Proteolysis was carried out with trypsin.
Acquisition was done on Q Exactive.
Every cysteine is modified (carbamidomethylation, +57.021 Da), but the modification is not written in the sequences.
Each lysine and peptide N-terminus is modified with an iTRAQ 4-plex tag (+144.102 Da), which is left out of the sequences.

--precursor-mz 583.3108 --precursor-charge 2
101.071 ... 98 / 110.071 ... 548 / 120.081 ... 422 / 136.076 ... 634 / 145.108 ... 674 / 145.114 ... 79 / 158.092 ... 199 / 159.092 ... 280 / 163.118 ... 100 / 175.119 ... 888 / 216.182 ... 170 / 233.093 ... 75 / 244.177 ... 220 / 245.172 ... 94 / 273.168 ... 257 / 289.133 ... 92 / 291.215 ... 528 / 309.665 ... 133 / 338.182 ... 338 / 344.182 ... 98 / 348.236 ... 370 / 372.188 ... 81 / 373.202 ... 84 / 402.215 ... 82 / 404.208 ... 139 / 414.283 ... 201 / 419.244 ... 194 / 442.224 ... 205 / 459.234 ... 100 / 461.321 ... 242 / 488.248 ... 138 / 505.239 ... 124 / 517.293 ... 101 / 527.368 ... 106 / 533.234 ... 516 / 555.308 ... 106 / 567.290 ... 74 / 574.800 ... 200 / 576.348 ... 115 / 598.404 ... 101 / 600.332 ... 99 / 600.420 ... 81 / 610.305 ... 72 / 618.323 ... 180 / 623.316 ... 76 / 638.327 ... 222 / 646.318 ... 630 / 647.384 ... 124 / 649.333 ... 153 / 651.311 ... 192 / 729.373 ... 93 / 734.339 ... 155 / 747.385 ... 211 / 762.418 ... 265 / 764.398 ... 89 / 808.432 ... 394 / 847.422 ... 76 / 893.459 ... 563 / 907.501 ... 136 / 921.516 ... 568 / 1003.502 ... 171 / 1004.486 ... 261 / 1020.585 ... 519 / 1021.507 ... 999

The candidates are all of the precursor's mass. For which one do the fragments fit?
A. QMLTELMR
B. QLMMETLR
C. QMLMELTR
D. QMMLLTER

Final answer: A, QMLTELMR.

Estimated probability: 99%
Peak assignments: 175.119 (y1), 145.108 (cleaved tag), 893.459 (y7), 762.418 (y6), 273.168 (b1), 747.385 (b5), 574.800 (precursor-NH3²⁺), 158.092 (y1-NH3), 419.244 (y3), 649.333 (y5), 404.208 (b2), 517.293 (b3), 600.332 (b4-H2O), 344.182 (int LTE), 101.071 (imm(Q)), 245.172 (a1), 729.373 (b5-H2O), 289.133 (y2-NH3), 373.202 (y6-NH3²⁺), 402.215 (y3-NH3)